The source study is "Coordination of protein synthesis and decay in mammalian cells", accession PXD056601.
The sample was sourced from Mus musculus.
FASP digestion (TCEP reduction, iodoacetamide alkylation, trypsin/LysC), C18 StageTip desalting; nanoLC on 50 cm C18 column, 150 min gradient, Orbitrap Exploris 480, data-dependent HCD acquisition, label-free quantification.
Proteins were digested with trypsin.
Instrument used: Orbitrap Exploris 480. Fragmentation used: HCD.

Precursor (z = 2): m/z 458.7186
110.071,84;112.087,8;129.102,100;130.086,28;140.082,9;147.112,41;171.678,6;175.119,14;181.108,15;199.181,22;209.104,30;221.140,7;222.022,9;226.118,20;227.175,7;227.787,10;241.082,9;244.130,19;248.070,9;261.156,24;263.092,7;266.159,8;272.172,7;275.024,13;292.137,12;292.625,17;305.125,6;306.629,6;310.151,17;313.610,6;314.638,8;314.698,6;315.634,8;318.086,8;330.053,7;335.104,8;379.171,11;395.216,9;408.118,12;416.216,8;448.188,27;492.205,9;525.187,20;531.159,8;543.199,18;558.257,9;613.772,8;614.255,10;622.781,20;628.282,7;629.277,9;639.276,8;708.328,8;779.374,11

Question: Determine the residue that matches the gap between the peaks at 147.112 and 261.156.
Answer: They sit 114.044 apart, and that matches asparagine (N) (residue mass 114.043).

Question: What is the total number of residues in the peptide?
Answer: Length: 8 residues.

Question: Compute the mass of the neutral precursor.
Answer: Subtract 1.00728 from the m/z and multiply the result by 2: 915.423 Da.

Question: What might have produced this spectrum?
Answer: HAC(+57.02)SSINK
Match confidence: firm, 99%

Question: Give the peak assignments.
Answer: y1-H2O = 129.102 | imm(H) = 110.071 | y1 = 147.112 | b2 = 209.104 | y1-NH3 = 130.086 | int. C(+57.02)SSI = 448.188 | y2 = 261.156 | b5-H2O = 525.187 | y2-NH3 = 244.130 | b5 = 543.199 | a2 = 181.108 | y7 = 779.374 | y6 = 708.328 | int. C(+57.02)SS = 335.104

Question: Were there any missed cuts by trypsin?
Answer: None.

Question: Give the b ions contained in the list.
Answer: b2 and b5.

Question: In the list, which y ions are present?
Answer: y1, y2, y6 and y7.

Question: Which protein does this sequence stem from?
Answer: Exportin-5 (Xpo5, Q924C1), residues 603 to 610.